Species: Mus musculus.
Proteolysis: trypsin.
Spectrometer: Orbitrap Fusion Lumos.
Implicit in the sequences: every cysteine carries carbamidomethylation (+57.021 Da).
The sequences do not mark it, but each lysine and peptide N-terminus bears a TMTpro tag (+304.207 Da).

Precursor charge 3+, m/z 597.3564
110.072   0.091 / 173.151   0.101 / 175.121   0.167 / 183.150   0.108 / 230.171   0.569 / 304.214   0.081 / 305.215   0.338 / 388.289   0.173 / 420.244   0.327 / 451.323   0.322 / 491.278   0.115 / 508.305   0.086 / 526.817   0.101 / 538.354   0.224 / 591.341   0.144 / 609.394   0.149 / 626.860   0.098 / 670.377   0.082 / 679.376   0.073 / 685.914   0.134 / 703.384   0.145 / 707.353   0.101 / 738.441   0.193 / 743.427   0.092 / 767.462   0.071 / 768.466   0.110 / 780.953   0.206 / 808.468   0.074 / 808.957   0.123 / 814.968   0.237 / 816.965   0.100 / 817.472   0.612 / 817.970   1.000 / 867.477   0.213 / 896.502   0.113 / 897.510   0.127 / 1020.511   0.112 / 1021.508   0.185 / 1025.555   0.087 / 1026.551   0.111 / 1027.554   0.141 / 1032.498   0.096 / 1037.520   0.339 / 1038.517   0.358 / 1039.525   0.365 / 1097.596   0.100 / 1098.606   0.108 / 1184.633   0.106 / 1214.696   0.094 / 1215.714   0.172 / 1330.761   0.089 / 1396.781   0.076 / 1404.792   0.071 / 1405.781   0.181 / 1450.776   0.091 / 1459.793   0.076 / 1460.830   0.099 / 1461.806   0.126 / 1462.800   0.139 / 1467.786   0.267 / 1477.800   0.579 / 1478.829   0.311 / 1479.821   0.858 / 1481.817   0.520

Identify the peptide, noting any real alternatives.
DAKEEASK (near certain, 99%)

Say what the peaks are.
305.215 (whole tag); 420.244 (b1); 451.323 (y1); 491.278 (b2); 526.817 (b4 2+); 538.354 (y2); 591.341 (b5 2+); 609.394 (y3); 626.860 (b6 2+); 670.377 (b7 2+); 685.914 (y7 2+); 738.441 (y4); 867.477 (y5)

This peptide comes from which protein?
Peptidyl-prolyl cis-trans isomerase FKBP5 (Fkbp5, Q64378), residues 420 to 427.